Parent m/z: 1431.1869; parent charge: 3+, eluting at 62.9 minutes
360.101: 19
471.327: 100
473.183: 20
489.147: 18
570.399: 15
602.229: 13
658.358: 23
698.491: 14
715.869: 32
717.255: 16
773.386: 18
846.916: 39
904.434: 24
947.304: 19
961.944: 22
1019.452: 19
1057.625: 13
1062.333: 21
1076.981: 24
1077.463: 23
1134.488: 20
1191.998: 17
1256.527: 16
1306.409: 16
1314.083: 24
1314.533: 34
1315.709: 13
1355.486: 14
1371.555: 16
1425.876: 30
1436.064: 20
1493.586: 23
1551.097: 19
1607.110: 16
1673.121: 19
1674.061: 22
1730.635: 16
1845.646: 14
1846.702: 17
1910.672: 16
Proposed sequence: IDEDEDDDDEDDEDDEDDDDDDFDDEETEEKVPVKK
Confidence: confident, 99%
Close rivals: none
Mods: none
Molecular formula: C169H243N39O92
Precursor mass error: -3.4 ppm
Matched intensity: 79%
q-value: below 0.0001
Observed mass: 4290.539 Da
Peak labels:
ion	m/z
y4	471.33
y5	570.40
y6	698.49
y9	1057.63
y11	1315.71
y11^2	658.36
y12^2	715.87
y13^2	773.39
y14^2	846.92
y15^2	904.43
y16^2	961.94
y17^2	1019.45
y18^2	1076.98
y19^2	1134.49
y20^2	1192.00
y21^2	1256.53
y23^2	1371.56
y24^2	1436.06
y25^2	1493.59
y26^2	1551.10
y28^2	1673.12
y29^2	1730.64
y31^2	1845.65
b4	473.18
b5	602.23
b6	717.26
b8	947.30
b9	1062.33
b11	1306.41
y27-17^2	1607.11
int DED	360.10
int DEDE	489.15

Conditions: The sample was taken from Cricetulus griseus. Sample details: strain: CHO-K1 (monoclonal antibody producing); material: cells; medium: SFM-II; treatment: 37 °C (no shift). The digesting enzyme was trypsin. Acquired on Orbitrap Eclipse with HCD.